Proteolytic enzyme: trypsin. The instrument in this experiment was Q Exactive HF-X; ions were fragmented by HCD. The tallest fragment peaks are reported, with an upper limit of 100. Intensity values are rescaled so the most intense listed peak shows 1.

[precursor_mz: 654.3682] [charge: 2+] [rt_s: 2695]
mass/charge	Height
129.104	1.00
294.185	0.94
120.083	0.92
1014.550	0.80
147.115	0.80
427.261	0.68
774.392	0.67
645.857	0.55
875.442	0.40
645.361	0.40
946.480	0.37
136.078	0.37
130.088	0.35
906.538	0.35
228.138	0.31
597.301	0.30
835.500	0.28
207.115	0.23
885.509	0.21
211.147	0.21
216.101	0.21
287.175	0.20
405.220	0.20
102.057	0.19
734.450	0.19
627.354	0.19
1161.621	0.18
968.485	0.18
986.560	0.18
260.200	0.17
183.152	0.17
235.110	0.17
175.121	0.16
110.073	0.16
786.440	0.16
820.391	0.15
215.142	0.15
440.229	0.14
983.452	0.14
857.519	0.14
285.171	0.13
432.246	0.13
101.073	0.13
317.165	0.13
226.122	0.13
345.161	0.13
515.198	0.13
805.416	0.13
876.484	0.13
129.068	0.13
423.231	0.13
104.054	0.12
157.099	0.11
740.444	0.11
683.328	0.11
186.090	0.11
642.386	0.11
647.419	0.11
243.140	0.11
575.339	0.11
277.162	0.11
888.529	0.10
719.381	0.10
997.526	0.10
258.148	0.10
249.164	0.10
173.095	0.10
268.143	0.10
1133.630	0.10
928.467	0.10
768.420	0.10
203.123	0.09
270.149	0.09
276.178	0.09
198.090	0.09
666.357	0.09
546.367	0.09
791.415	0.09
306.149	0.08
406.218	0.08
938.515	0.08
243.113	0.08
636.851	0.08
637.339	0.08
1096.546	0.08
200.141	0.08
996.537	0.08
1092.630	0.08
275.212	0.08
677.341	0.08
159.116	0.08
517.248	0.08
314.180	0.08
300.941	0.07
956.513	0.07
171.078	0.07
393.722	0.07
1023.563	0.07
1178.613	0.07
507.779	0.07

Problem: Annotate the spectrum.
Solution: y_1 = 147.115, y_2 = 294.185, y_3 = 423.231, y_6 = 666.357, y_9 = 1023.563, b_2 = 285.171, b_3 = 432.246, b_5 = 642.386, b_7 = 786.440, b_7²⁺ = 393.722, b_8 = 885.509, b_9 = 1014.550, b_9²⁺ = 507.779, b_10 = 1161.621, y_1-H2O = 129.104, y_1-NH3 = 130.088, y_2-NH3 = 277.162, y_3-H2O = 405.220, b_2-NH3 = 268.143, b_7-H2O = 768.420, b_9-H2O = 996.537, b_9-NH3 = 997.526, a_1 = 101.073, a_9 = 986.560, a_10 = 1133.630, precursor-H2O²⁺ = 645.361, precursor-NH3²⁺ = 645.857, int(IGS) = 258.148, imm(E) = 102.057, imm(F) = 120.083

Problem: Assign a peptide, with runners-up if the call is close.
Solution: {"QRFPIGSVEFK": "almost certain, 99%"}
Probable second peptide in the scan: ANKAELIESVATSTGLTKK, 3+, precursor 654.38. Ions: b_2 = 186.090, y_2 = 275.212, y_5 = 546.367, b_6 = 627.354, y_6 = 647.419, y_7 = 734.450, b_7 = 740.444, y_8 = 835.500, y_9 = 906.538, b_9 = 956.513